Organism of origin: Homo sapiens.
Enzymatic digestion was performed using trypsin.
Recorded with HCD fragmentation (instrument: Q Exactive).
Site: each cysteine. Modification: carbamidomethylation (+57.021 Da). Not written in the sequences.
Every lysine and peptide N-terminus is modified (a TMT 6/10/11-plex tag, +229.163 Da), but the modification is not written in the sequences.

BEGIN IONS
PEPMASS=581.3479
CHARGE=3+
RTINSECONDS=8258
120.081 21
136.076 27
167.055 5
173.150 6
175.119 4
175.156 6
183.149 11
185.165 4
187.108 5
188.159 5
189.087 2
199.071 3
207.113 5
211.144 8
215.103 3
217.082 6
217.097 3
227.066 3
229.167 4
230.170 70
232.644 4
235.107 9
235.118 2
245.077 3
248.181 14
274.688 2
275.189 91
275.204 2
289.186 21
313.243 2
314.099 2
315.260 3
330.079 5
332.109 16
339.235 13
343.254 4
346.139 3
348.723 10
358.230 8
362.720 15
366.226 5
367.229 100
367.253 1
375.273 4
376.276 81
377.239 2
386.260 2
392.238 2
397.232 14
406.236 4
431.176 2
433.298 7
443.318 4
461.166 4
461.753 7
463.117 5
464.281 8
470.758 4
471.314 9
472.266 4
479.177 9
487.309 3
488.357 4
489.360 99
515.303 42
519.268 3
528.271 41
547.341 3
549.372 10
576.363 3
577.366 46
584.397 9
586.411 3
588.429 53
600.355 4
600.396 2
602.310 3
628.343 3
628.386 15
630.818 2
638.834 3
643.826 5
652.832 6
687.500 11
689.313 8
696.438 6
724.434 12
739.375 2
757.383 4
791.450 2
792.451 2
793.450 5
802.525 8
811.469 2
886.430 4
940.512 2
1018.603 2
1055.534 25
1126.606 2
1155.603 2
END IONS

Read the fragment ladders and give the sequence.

Precursor neutral mass is 1741.022 Da (m/z 581.3479, charge state 3+).

With water plus a proton (19.018) as the starting point, the y ladder from the C-terminus reads:
y1 376.276: +357.258 = K(+229.16)
y2 489.360: +113.084 = L/I
y3 588.429: +99.069 = V
y4 687.500: +99.071 = V
y5 802.525: +115.025 = D
y7 1018.603: +216.078 = a gap that may be D + T, or E + S (this step gives no order)
Going from the last y ion to the whole peptide (MH+): 723.43 = a gap, left open

Take a proton (1.007) as the start and read the b series from the N-terminus:
b1 367.229: +366.222 = H with the terminal +229.16
b2 464.281: +97.052 = P
b3 577.366: +113.085 = L/I
b4 724.434: +147.068 = F
b5 811.469: +87.035 = S
b6 940.512: +129.043 = E
b7 1055.534: +115.022 = D

Peptide match HPLFSEDVVLK; calc. mass 1741.018 Da. The ladders do not distinguish L from I.

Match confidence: high
Peak annotations: 376.276 = y1 +K, 489.360 = y2 +L, 588.429 = y3 +V, 687.500 = y4 +V, 802.525 = y5 +D, 1018.603 = y7 +SE, 367.229 = b1 +H, 464.281 = b2 +P, 232.644 = b2(2+), 577.366 = b3 +L, 289.186 = b3(2+), 724.434 = b4 +F, 362.720 = b4(2+), 811.469 = b5 +S, 406.236 = b5(2+), 940.512 = b6 +E, 470.758 = b6(2+), 1055.534 = b7 +D, 528.271 = b7(2+), 793.450 = b5-H2O, 397.232 = b5-H2O(2+), 461.753 = b6-H2O(2+), 519.268 = b7-H2O(2+), 339.235 = a1, 549.372 = a3, 696.438 = a4, 183.149 = int PL-CO, 187.108 = int DV-CO, 189.087 = int SE-CO, 199.071 = int SE-H2O, 207.113 = int FS-CO, 211.144 = int PL, 215.103 = int DV, 217.082 = int SE, 217.097 = int FS-H2O, 227.066 = int ED-H2O, 235.107 = int FS, 245.077 = int ED, 314.099 = int SED-H2O, 332.109 = int SED, 431.176 = int SEDV, 479.177 = int FSED, 689.313 = int PLFSED, 120.081 = imm. F, 230.170 = tag ion